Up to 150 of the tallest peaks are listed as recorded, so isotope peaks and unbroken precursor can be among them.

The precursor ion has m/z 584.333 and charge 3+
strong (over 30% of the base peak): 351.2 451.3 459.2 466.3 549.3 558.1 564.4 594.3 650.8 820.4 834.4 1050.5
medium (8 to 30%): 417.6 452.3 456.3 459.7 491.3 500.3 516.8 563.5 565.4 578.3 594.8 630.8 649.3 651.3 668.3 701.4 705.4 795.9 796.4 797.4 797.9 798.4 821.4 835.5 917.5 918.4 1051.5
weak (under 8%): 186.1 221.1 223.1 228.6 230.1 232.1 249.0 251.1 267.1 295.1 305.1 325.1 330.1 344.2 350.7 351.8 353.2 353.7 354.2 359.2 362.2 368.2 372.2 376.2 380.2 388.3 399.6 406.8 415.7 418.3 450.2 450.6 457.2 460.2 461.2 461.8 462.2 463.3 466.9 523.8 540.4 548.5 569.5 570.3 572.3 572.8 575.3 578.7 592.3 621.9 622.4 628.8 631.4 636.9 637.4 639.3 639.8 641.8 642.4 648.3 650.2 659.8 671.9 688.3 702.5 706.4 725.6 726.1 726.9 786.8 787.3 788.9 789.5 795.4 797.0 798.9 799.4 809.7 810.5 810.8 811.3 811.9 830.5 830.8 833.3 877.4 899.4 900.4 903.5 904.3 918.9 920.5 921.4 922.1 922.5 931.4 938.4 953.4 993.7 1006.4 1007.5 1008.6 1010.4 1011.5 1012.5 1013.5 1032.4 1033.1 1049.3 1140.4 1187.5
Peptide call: [TMTpro]-ADTLDTEHIK[TMTpro]
Certainty: 99%
Could also be: none
Calculated monoisotopic mass: 1749.9758 Da
Backbone bonds with an ion: 9 of 9
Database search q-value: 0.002
Specificity: one end was not made by the enzyme
Interpreted peaks:
351.2,y3^2
451.3,y1
452.3,y1 13C
459.2,y9^3
461.2,b6^2
463.3,a2
466.3,y5^2
491.3,b2
516.8,b7-H2O^2
523.8,y6^2
564.4,y2
565.4,y2 13C
578.3,prec-H2O^3
592.3,b3
594.3,b8^2
630.8,y8^2
650.8,b9^2
701.4,y3
702.5,y3 13C
705.4,b4
706.4,b4 13C
820.4,b5
821.4,b5 13C
830.5,y4
903.5,b6-H2O
904.3,b6-H2O 13C
921.4,b6
1050.5,b7
1051.5,b7 13C

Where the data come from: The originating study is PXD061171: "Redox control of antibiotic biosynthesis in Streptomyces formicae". Biological source: Streptomyces formicae. Conditions of this sample: material: whole-cell biomass; medium: SFM agar; time: 5 days growth. Proteins were cut into peptides with trypsin. Recorded with CID fragmentation (instrument: Orbitrap Eclipse). Expect fragment mass errors of up to 0.5 m/z.